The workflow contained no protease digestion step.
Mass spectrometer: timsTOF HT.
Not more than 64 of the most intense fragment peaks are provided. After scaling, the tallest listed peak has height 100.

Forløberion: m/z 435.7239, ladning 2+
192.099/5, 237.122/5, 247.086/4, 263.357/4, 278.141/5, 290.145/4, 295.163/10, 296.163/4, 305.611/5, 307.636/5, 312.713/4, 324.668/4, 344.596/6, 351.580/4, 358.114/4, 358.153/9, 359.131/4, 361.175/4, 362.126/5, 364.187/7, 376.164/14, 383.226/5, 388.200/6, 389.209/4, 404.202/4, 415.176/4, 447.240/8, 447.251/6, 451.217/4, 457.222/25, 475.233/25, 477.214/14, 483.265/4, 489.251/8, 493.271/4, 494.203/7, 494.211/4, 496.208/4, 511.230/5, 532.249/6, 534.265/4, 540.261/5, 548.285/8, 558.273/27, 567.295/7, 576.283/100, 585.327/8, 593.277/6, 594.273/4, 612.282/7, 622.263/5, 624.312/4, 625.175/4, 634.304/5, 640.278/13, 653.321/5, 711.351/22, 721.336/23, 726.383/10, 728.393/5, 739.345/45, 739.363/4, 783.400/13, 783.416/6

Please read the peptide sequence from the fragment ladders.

Precursor at m/z 435.7239 and 2+, hence neutral mass 869.433 Da.

From a start of water plus a proton (19.018), the y ions read from the C-terminal end:
y2 295.163: +276.145 = a gap consistent with L/I + Y
y 726.383: +431.220 = unidentified residues
y 783.400: +57.017 = G
What is left from the last y ion to MH+: 87.04 = S

The b ions, taken from the N-terminus, build up from a proton (1.007):
b 376.164: +375.157 = unidentified residues
b 475.233: +99.069 = V
b 576.283: +101.050 = T
b 739.345: +163.062 = Y
Delta (MH+ - H2O - last b): 113.08 = L/I

Between the cleavages of b 376.164 and y 726.383, by the precursor mass: 231.10 = a gap consistent with C + K

Reading, N- to C-terminus: SG[gap 231.10]VTYL (unresolved stretches are given as masses). Mass does not tell L from I, so L stands for either.

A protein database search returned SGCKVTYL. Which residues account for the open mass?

231.10 Da is CK, whose residues add up to 231.104.
Total: 869.432 Da calculated, 869.433 Da from the precursor.

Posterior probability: 99%
Ions assigned:
b6 576.28
b7 739.35
b6-H2O 558.27
b5-H2O 457.22
b5 475.23
b7-H2O 721.34
a7 711.35
b4 376.16
y7 783.40
y2 295.16
y6 726.38
b4-H2O 358.15
a5 447.24
a6 548.29
int. VTY 364.19
int. GCKV 388.20
b7-H2O(2+) 361.18
b4-NH3 359.13